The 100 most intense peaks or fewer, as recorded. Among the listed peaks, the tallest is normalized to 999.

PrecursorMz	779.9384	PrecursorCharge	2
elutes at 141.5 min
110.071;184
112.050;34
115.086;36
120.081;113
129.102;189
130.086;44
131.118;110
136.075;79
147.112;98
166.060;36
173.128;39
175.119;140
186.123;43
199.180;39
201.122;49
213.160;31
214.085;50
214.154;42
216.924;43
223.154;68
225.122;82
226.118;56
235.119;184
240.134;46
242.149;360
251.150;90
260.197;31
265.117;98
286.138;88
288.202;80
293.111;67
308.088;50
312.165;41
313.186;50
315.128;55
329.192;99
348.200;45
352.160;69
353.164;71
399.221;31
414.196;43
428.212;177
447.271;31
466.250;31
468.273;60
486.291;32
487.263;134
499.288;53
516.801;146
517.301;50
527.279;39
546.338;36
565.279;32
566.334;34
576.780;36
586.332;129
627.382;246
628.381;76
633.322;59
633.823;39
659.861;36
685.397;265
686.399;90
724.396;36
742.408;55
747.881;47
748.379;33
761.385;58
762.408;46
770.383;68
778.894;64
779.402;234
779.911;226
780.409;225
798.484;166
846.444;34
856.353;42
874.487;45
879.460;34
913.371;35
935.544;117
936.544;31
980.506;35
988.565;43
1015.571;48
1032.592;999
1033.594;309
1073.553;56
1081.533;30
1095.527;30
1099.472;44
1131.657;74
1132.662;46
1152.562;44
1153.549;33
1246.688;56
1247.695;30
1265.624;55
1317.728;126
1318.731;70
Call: LQADVPHIVVGTPGR
ID confidence: secure, 99%
Mods: none
Elemental formula: C69H115N21O20
Theoretical neutral mass: 1557.8627 Da
Matched intensity: 57%
Bond coverage: 11 of 14
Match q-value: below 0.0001
Protein: RNA helicase (eif4a1a, Q802C9)
Residues: 147-161
Species: Danio rerio
Residues the ladder does not order: L1-Q2, G11-T12, P13-G14
Peak assignments: 110.071 [immonium H], 175.119 [y1], 213.160 [internal IV], 214.154 [a2], 223.154 [internal HI-CO], 225.122 [b2-NH3], 235.119 [internal PH], 242.149 [b2], 251.150 [internal HI], 286.138 [internal ADV], 312.165 [y3-NH3], 313.186 [b3], 315.128 [internal QAD], 329.192 [y3], 348.200 [internal PHI], 414.196 [internal QADV], 428.212 [b4], 447.271 [internal VPHI], 468.273 [y9 2+], 487.263 [y5], 499.288 [a5], 516.801 [y10 2+], 517.301 [y10 2+ 13C], 527.279 [b5], 546.338 [internal PHIVV], 566.334 [y11 2+], 586.332 [y6], 685.397 [y7], 686.399 [y7 13C], 761.385 [b7], 798.484 [y8], 874.487 [b8], 935.544 [y9], 936.544 [y9 13C], 1015.571 [y10-NH3], 1032.592 [y10], 1033.594 [y10 13C], 1131.657 [y11], 1132.662 [y11 13C], 1246.688 [y12], 1247.695 [y12 13C], 1317.728 [y13], 1318.731 [y13 13C]
Probable second peptide in the scan: EYLGDTHDPIEIR/2 at m/z 779.38, with 288.202 [y2], 293.111 [b2], 627.382 [y5], 742.408 [y6], 879.460 [y7], 1152.562 [y10]

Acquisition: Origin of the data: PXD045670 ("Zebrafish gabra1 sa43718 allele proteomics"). Material from Danio rerio was analysed. For digestion, trypsin was used. Tandem mass spectra were obtained on Q Exactive.